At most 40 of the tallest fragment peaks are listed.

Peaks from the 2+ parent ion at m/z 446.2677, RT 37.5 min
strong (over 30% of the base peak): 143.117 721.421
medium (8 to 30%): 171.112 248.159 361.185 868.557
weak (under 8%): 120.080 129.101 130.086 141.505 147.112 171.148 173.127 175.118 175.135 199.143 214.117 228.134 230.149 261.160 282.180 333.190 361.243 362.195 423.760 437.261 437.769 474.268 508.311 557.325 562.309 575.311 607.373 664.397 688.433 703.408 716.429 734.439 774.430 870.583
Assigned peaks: 147.112 y1+, 248.159 y2+, 361.243 y3+, 508.311 y4+, 607.373 y5+, 664.397 y6+, 721.421 y7+, 171.112 b2+, 228.134 b3+, 129.101 y1-H2O+, 130.086 y1-NH3+, 230.149 y2-H2O+, 703.408 y7-H2O+, 143.117 a2+, 437.261 precursor-H2O++, 214.117 int. GGV, 261.160 int. FI, 361.185 int. GGVF, 120.080 Imm-F
Peptide call: GIGGVFITK, 99%
Theoretical neutral mass: 890.5226 Da | Mass error: -1.9 ppm | Intensity explained: 78% | Bonds covered: 7 of 8 | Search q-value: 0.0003 | Source protein: Succinate--CoA ligase [GDP-forming] subunit beta, mitochondrial (sucg-1, P53589) | Species: Caenorhabditis elegans | Residues the ladder does not order: G1-I2

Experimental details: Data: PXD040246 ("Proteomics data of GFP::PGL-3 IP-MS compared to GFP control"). Sample: Caenorhabditis elegans. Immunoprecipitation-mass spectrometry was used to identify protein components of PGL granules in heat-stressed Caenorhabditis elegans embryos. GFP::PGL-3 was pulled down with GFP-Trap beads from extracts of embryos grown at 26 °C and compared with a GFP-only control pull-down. Digestion was done with trypsin. Tandem mass spectra were obtained on Orbitrap Exploris 480 by means of HCD fragmentation.